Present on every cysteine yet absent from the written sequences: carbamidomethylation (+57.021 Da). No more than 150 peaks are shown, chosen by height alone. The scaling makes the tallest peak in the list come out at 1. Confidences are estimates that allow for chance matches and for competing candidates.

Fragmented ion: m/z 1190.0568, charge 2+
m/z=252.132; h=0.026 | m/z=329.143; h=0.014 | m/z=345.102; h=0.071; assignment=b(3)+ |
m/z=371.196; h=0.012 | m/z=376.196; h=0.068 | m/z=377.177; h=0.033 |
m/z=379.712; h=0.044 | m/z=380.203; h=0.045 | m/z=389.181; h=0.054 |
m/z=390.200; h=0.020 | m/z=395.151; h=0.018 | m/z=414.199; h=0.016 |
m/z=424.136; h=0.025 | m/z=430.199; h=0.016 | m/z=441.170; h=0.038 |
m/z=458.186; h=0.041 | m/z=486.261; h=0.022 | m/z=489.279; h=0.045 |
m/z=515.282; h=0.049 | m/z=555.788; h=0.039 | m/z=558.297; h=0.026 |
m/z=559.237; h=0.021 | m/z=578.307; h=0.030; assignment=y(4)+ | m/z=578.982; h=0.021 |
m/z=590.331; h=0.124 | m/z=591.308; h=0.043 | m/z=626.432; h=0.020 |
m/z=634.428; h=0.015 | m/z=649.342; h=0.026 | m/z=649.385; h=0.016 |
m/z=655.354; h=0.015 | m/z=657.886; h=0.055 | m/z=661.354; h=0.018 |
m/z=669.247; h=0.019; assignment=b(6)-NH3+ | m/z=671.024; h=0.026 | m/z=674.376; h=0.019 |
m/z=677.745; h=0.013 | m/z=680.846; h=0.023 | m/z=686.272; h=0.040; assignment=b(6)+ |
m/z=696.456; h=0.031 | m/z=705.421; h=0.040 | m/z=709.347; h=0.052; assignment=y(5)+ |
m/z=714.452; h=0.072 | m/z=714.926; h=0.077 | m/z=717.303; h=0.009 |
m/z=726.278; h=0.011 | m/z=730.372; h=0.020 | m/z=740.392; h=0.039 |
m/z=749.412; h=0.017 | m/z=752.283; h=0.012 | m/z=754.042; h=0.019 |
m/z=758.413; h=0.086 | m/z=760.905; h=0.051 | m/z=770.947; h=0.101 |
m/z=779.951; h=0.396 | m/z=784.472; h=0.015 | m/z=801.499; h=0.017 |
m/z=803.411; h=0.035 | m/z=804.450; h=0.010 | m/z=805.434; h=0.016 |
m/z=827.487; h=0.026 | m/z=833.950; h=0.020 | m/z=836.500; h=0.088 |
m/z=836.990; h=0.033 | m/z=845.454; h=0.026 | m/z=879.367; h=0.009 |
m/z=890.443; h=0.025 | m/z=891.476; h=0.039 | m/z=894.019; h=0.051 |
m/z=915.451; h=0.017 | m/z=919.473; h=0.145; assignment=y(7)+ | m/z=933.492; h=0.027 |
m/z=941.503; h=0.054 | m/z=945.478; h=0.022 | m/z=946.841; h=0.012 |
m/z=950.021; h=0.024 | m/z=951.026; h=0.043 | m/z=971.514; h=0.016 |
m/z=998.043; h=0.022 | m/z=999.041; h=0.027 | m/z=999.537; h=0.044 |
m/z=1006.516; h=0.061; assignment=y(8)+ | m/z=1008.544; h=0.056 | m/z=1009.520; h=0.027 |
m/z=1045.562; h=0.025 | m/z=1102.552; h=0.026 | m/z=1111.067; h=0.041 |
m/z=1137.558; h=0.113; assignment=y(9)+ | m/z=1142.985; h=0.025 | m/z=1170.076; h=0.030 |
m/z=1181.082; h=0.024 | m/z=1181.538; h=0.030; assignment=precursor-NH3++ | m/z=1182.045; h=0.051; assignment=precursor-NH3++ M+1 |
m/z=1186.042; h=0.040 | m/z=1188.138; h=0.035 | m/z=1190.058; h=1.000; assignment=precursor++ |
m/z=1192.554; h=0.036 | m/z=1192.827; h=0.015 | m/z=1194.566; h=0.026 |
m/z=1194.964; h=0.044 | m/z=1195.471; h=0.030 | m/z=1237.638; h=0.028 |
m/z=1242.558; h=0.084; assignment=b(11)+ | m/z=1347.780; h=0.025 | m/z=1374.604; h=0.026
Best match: DDNNQVSLEQVMSPIMQQFR
ID confidence: highly likely
PTMs: none | Calculated mass: 2378.0995 Da | Explained intensity: 33% | Bond coverage: 7 of 19 | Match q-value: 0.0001 | Residues whose order the peaks leave open: D1-N3, N4-V6, S7-V11, P14-I15, Q17-R20

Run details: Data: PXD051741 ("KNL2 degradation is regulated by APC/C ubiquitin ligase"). Sample from Arabidopsis thaliana. Conditions of this sample: extract: IgG bead affinity purification, in-gel tryptic digest. Proteolysis: trypsin. For these measurements the instrument was maXis.